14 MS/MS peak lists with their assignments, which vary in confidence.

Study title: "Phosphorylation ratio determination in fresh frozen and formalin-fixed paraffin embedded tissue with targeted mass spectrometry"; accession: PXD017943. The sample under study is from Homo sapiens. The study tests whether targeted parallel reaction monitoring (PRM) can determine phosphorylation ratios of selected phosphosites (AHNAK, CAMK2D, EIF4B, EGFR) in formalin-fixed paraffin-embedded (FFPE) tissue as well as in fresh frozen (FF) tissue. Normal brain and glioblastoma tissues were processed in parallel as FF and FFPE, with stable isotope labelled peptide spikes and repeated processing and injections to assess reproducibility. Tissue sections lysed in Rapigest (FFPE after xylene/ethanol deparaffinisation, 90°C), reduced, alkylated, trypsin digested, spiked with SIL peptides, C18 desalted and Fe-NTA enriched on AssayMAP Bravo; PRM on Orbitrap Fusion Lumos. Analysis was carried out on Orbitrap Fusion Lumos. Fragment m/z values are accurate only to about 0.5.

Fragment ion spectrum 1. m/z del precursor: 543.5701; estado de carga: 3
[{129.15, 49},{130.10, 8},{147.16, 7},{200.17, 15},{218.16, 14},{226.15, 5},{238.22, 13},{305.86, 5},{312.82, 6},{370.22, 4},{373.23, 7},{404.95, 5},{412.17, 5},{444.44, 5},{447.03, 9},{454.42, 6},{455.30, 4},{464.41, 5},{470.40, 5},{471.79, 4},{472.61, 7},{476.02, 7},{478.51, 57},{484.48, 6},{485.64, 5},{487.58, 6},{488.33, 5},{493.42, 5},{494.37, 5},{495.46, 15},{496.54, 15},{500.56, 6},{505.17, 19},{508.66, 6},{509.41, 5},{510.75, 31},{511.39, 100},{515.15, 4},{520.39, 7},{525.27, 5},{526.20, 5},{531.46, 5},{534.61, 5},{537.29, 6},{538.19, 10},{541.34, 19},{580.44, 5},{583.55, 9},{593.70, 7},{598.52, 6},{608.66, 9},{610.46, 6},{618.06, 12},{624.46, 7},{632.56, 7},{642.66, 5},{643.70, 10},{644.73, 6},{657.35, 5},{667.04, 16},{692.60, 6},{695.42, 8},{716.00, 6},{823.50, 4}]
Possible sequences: {"S[Phospho]PAKEEAKS[Phospho]PPEAK": 0.99}
Intensity explained: 40% | Observed mass: 1627.688 Da
Interpreted peaks: 129.15 -> y1-H2O; 147.16 -> y1; 200.17 -> y2-H2O; 218.16 -> y2; 238.22 -> b3-H3PO4; 312.82 -> b6-H3PO4++; 412.17 -> b8-H3PO4++; 454.42 -> y8++; 511.39 -> p-H3PO4+++; 541.34 -> y5; 583.55 -> y10++; 610.46 -> y6-H3PO4; 624.46 -> b6-H3PO4; 657.35 -> b12-H3PO4++; 695.42 -> b7-H3PO4; 823.50 -> b8-H3PO4

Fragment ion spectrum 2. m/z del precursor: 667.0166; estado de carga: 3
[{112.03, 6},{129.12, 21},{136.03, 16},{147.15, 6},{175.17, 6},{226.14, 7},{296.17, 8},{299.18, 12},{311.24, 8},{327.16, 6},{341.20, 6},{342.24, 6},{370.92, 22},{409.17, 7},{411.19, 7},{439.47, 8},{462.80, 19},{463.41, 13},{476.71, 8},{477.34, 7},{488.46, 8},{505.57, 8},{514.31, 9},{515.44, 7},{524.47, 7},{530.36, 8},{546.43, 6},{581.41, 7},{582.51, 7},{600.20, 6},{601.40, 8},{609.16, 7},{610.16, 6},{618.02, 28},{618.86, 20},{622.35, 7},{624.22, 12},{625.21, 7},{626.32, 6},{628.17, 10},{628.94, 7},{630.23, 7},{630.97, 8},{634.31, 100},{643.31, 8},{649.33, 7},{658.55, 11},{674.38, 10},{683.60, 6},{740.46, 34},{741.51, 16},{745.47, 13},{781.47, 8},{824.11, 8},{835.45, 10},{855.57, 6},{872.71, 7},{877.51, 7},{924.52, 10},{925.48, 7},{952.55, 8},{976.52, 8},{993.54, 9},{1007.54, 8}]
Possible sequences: {"KVT[Phospho]PKPASTGPDPLVQQR": 0.95}
Intensity explained: 23% | Observed mass: 1998.028 Da
Interpreted peaks: 175.17 -> y1; 311.24 -> b3-H3PO4; 370.92 -> y6++; 409.17 -> b3; 476.71 -> y8++; 505.57 -> y9++; 530.36 -> y4; 581.41 -> b12-H3PO4++; 643.31 -> y5; 674.38 -> y13-H2O++; 683.60 -> y13++; 740.46 -> y6; 741.51 -> y6 isotope; 855.57 -> y7; 952.55 -> y8

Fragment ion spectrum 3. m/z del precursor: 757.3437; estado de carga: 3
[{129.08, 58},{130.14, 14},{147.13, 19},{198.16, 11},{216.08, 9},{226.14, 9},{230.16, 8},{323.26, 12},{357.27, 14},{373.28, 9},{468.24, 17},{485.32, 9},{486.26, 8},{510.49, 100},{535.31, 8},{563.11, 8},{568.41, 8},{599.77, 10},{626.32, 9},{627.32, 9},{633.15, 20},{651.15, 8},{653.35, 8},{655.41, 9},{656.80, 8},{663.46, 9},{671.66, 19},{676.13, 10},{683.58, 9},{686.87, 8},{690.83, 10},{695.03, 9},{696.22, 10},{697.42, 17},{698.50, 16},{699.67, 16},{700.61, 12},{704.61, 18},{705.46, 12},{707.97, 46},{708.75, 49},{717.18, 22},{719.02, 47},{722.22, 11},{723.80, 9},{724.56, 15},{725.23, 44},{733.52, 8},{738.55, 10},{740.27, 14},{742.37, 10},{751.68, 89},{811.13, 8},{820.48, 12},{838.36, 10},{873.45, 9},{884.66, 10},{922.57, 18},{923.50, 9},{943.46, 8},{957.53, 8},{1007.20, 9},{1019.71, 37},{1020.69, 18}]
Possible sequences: {"EEDC[Carbamidomethyl]HSPTS[Phospho]KPPKPDQPLK": 0.40, "EEDC[Carbamidomethyl]HS[Phospho]PTSKPPKPDQPLK": 0.35, "EEDC[Carbamidomethyl]HSPT[Phospho]SKPPKPDQPLK": 0.20}
Observed mass: 2269.009 Da
Interpreted peaks, taking the likeliest candidate: 129.08 -> y1-H2O; 147.13 -> y1; 357.27 -> y3; 485.32 -> y4; 510.49 -> y9++; 697.42 -> y6; 708.75 -> y12++ or b18+++; 738.55 -> b13-H3PO4++; 740.27 -> b6-H2O; 922.57 -> y8; 923.50 -> y8 isotope; 957.53 -> b16++ or y17-H3PO4++; 1019.71 -> y9; 1020.69 -> y9 isotope

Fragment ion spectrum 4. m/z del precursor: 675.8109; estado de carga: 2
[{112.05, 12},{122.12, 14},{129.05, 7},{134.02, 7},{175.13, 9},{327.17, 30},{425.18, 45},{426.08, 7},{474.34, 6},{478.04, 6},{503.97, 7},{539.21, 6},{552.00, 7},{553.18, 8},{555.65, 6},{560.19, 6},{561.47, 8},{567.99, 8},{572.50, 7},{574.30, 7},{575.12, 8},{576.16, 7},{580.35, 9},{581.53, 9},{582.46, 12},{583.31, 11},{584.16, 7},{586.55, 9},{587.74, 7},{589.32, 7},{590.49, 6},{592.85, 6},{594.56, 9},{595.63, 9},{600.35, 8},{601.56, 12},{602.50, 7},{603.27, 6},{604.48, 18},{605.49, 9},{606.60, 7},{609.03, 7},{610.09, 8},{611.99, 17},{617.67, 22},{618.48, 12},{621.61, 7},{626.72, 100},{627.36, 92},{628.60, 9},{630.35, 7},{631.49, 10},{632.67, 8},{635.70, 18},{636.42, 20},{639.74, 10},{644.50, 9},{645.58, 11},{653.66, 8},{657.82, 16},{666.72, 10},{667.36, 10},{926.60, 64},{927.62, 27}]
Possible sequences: none found
Observed mass: 1349.607 Da

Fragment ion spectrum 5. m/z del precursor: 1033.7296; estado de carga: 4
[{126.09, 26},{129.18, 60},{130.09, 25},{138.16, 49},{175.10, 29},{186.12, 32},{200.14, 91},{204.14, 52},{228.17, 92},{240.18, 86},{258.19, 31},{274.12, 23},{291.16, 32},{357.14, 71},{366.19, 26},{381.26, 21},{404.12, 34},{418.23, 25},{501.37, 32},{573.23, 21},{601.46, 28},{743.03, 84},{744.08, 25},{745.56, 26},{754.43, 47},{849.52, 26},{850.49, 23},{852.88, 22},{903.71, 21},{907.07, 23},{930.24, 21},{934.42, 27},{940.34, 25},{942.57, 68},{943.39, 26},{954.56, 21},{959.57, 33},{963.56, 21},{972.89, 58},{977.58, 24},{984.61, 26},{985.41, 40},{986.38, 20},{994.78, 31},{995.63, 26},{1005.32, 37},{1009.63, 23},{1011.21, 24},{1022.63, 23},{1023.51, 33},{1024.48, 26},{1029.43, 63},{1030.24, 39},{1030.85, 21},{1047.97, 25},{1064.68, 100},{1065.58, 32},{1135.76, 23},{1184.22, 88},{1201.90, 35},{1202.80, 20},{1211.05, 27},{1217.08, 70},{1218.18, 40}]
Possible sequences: none found
Observed mass: 4130.889 Da

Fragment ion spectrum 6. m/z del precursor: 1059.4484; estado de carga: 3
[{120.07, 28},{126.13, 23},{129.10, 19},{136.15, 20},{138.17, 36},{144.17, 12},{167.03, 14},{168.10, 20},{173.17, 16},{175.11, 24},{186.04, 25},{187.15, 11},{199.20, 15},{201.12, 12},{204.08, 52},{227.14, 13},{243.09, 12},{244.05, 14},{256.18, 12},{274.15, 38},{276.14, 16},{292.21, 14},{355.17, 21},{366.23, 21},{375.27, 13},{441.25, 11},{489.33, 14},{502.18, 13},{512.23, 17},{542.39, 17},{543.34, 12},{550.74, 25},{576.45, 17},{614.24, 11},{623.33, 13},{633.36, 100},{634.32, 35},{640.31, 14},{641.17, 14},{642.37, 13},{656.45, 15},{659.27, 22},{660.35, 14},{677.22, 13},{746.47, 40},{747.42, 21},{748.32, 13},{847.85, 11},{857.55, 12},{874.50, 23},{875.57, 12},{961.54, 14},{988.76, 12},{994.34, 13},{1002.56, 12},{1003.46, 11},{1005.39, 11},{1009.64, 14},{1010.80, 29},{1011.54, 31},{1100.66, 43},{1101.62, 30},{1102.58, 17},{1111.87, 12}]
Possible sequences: unassigned
Observed mass: 3175.323 Da

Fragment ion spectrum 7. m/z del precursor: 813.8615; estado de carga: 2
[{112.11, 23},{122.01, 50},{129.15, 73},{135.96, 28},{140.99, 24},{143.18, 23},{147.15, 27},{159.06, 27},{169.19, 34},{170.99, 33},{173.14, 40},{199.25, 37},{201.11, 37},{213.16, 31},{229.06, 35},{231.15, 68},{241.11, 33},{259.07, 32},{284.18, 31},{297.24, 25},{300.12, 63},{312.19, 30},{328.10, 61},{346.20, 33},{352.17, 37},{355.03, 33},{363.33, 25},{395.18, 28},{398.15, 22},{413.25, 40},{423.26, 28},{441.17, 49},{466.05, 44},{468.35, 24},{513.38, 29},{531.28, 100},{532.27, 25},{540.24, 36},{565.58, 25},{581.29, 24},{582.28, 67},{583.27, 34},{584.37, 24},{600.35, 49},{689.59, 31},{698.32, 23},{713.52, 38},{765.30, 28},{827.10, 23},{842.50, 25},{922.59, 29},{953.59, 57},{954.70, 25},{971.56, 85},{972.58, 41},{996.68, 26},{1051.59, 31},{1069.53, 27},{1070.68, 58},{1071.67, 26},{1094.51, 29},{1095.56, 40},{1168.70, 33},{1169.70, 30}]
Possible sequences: {"EESLVEELS[Phospho]PASEK": 0.99}
Intensity explained: 47% | Observed mass: 1625.708 Da
Interpreted peaks: 129.15 -> y1-H2O; 147.15 -> y1; 231.15 -> a2; 241.11 -> b2-H2O; 259.07 -> b2; 328.10 -> b3-H2O; 346.20 -> b3; 363.33 -> y3; 441.17 -> b4-H2O; 513.38 -> y5-H2O; 531.28 -> y5; 532.27 -> y5 isotope; 540.24 -> b5-H2O; 600.35 -> y6-H3PO4; 698.32 -> y6; 713.52 -> y7-H3PO4; 765.30 -> p-H3PO4++; 842.50 -> y8-H3PO4; 971.56 -> y9-H3PO4; 972.58 -> y9-H3PO4 isotope; 1069.53 -> y9; 1070.68 -> y10-H3PO4; 1071.67 -> y10-H3PO4 isotope; 1095.56 -> b10-H3PO4; 1168.70 -> y10; 1169.70 -> y10 isotope

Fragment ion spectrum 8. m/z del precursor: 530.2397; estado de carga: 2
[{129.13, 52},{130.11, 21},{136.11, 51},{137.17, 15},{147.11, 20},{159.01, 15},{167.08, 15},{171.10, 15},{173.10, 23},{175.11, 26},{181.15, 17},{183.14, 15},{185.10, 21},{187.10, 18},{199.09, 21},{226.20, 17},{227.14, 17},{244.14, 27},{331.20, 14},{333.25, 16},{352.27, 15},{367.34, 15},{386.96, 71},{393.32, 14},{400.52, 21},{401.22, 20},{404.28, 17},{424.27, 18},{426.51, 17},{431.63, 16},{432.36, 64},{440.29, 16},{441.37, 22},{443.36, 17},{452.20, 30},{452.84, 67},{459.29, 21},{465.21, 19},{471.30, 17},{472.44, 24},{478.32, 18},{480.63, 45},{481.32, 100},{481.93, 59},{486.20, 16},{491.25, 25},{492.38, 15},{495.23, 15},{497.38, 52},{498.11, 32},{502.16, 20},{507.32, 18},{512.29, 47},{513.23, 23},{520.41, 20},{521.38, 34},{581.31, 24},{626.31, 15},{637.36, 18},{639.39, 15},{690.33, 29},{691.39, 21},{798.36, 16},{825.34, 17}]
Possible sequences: {"KDS[Phospho]TNTVSK": 0.30, "KDST[Phospho]NTVSK": 0.30, "KDSTNTVS[Phospho]K": 0.20, "KDSTNT[Phospho]VSK": 0.15}
Observed mass: 1058.465 Da
Interpreted peaks, taking the likeliest candidate: 129.13 -> y1-H2O; 147.11 -> y1; 226.20 -> b2-H2O; 244.14 -> b2; 333.25 -> y3; 481.32 -> p-H3PO4++; 495.23 -> b4-NH3; 512.29 -> b4; 521.38 -> p-H2O++; 626.31 -> b5; 798.36 -> y7-H2O or a7

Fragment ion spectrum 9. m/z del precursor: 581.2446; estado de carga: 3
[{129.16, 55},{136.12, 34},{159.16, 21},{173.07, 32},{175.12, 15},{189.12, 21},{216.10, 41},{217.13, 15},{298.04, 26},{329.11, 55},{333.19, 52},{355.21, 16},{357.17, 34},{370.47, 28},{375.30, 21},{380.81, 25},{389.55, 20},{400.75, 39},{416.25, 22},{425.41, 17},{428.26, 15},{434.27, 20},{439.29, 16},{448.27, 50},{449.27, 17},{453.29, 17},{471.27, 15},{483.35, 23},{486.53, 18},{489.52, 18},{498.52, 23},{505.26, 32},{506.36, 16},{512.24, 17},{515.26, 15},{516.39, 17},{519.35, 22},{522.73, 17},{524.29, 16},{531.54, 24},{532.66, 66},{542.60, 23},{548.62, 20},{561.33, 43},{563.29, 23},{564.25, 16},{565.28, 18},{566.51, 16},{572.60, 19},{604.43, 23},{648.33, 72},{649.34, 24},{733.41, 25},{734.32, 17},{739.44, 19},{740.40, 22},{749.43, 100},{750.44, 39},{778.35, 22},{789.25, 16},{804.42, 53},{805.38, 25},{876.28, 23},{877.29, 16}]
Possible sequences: unknown
Observed mass: 1740.712 Da

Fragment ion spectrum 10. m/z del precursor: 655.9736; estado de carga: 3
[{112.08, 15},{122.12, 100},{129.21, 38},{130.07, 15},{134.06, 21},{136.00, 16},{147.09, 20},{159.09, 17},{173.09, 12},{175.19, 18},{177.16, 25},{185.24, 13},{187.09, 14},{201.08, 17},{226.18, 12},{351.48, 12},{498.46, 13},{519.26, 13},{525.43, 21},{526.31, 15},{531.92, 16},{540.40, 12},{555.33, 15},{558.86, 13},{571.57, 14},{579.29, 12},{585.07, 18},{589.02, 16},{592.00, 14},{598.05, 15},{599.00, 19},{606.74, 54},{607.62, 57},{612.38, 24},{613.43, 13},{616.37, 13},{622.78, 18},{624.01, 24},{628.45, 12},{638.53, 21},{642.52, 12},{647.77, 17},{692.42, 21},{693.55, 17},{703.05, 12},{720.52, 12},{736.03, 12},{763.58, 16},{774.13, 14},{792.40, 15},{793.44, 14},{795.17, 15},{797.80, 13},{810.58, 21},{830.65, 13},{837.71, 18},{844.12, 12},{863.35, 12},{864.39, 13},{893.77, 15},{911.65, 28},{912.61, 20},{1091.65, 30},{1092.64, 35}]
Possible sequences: none found
Observed mass: 1964.899 Da

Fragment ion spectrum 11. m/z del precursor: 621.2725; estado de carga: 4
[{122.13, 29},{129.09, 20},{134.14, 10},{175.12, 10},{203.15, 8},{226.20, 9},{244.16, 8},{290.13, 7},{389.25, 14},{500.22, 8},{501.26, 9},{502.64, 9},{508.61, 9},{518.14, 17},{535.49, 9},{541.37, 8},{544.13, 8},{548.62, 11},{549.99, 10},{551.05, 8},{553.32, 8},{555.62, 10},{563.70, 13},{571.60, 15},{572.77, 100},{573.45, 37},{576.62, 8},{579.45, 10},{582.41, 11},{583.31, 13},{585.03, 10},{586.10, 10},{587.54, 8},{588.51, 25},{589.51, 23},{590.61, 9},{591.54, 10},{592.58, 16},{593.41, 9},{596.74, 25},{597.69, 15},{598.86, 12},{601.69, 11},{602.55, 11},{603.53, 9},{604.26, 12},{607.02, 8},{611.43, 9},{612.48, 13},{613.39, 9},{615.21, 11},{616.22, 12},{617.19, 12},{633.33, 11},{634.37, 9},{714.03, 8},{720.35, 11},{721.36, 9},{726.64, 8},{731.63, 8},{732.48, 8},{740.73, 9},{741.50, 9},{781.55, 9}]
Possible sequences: unknown
Observed mass: 2481.061 Da

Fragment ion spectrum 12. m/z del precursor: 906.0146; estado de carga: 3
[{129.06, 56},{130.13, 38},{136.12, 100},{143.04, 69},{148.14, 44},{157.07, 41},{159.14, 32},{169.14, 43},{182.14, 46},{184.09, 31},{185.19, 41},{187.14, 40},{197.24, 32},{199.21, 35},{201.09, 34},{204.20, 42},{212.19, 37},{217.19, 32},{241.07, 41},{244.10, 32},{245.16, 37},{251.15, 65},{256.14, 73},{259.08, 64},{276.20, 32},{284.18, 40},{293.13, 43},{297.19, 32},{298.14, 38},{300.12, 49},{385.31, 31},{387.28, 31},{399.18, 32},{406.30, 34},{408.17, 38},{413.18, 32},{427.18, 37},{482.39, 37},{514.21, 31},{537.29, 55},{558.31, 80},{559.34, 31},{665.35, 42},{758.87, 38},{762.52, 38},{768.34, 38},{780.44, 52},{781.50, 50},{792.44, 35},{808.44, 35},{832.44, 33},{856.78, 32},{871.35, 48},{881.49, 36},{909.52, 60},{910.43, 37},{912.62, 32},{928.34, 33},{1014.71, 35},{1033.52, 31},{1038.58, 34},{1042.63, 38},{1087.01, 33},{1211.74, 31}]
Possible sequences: no confident match
Observed mass: 2715.022 Da

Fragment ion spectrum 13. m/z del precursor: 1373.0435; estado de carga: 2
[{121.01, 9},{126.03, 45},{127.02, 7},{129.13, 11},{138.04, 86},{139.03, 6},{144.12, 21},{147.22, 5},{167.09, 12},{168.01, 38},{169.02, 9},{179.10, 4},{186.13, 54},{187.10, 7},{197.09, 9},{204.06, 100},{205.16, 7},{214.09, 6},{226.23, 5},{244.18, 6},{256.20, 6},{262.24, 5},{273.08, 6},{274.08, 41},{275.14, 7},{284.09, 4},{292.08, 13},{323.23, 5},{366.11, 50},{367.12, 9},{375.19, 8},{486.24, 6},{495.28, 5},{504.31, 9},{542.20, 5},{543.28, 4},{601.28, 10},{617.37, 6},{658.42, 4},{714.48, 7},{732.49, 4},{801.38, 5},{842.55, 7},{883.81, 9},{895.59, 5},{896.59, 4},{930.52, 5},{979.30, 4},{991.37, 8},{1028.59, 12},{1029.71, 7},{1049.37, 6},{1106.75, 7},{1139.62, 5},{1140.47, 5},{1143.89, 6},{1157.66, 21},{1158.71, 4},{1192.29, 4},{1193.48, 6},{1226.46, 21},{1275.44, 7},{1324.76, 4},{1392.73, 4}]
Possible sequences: unidentified
Observed mass: 2744.072 Da

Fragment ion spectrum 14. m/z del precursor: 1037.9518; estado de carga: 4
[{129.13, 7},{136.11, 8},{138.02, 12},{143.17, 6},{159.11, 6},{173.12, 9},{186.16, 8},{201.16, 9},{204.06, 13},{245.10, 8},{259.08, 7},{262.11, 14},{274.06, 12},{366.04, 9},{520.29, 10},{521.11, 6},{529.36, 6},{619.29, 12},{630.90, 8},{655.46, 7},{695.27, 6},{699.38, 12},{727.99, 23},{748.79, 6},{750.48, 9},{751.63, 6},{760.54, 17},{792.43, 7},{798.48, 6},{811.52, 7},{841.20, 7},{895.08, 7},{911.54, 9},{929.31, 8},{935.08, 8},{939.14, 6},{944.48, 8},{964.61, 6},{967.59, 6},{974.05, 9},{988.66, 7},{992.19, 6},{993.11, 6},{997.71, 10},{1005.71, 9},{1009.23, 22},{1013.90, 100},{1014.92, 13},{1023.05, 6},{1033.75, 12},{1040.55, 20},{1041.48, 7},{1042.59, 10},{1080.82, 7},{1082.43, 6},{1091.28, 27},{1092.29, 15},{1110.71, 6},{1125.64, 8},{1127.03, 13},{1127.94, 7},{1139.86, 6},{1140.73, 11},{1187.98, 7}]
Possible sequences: not identified
Observed mass: 4147.778 Da